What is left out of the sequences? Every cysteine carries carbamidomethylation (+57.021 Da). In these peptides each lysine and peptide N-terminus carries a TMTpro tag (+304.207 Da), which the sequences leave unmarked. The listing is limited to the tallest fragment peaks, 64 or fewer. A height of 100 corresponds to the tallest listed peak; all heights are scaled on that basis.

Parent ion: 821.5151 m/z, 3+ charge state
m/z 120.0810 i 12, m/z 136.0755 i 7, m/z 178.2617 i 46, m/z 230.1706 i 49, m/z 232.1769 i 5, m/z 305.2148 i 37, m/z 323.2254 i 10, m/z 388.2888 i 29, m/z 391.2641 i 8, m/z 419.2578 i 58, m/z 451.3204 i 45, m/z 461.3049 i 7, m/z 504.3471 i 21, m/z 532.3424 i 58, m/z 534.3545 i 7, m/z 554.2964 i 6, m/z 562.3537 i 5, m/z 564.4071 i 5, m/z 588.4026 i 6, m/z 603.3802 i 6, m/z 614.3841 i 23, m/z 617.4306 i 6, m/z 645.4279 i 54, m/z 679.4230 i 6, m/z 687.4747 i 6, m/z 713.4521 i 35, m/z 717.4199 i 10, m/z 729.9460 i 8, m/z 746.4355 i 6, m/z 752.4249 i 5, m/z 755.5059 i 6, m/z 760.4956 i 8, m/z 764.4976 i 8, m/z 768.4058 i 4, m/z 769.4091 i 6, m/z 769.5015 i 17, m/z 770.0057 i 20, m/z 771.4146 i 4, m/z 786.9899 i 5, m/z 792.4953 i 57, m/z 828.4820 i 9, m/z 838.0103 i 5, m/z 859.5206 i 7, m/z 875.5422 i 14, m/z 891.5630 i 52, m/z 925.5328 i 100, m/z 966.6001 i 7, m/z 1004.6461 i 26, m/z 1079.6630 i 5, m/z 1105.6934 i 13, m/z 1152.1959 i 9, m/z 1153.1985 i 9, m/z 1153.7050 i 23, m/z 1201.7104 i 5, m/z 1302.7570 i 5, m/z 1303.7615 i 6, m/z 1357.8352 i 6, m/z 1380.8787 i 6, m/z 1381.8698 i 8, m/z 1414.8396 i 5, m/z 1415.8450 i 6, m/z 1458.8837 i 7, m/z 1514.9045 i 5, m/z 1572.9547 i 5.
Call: NILFVITKPDVYK
Certainty: firm, 99%
Elemental formula: C99[13C]21H195N19[15N]6O28 | Calculated mass: 2461.5130 Da | Mass error: +4.2 ppm | Explained intensity: 68% | Backbone bonds with an ion: 12 of 12 | Protein match: Nascent polypeptide-associated complex subunit alpha (Naca, Q60817) | Protein positions: 101-113 | Protein's organism: Mus musculus | Measured neutral mass: 2461.523 Da
Ion assignments: y5+ = 925.5328; b2+ = 532.3424; b1+ = 419.2578; b4+ = 792.4953; b3+ = 645.4279; b5+ = 891.5630; y1+ = 451.3204; whole tag = 305.2148; y3+ = 713.4521; b6+ = 1004.6461; y2+ = 614.3841; a2+ = 504.3471; b8++ iso1 = 770.0057; b8++ = 769.5015; b10++ = 875.5422; b7+ = 1105.6934; imm. F = 120.0810; y4+ = 828.4820; a4+ = 764.4976; y7++ = 729.9460; b8-H2O++ = 760.4956; a1+ = 391.2641; imm. Y = 136.0755; y7+ = 1458.8837; TK internal = 534.3545; y6++ = 679.4230; a3+ = 617.4306; TKPD internal = 746.4355; y6+ = 1357.8352

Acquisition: The sample derives from Mus musculus. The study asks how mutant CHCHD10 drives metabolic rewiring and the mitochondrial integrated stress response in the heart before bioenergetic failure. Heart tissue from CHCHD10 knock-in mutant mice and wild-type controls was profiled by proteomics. Recorded for this sample: material: heart. Protease used: trypsin. Acquisition: HCD on Orbitrap Fusion Lumos.